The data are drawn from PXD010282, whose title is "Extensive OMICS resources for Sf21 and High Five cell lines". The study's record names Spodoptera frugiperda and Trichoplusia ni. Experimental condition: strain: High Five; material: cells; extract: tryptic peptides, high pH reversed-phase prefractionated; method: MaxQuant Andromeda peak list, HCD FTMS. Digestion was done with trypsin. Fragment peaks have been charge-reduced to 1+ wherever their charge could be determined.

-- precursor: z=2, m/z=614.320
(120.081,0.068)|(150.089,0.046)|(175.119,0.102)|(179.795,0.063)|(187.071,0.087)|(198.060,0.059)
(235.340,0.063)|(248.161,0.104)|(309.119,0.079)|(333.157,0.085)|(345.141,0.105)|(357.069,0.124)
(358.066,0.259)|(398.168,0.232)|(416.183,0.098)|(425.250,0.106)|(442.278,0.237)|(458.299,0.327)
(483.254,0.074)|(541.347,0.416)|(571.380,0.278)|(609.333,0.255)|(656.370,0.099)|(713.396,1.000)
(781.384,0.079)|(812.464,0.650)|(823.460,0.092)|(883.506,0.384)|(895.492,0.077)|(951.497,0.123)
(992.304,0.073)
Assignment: ADGTAVGDVPGLR (prob. 99%)
Chemical formula: C51H86N16O19; Matched intensity: 60%; Backbone bonds with an ion: 8 of 12; Protein match: Down syndrome cell adhesion molecule-like protein Dscam2 isoform X2 (LOC113497647, A0A7E5VXJ2); Location: 64-76; Stretches of unproven order: A1-D2, G3-T4, P10-L12
Fragment assignments: 713.40 y_7, 812.46 y_8, 541.35 y_5, 883.51 y_9, 442.28 y_4, 398.17 b_5-H2O, 425.25 y_4-NH3, 345.14 b_4, 175.12 y_1, 656.37 y_6, 416.18 b_5, 187.07 b_2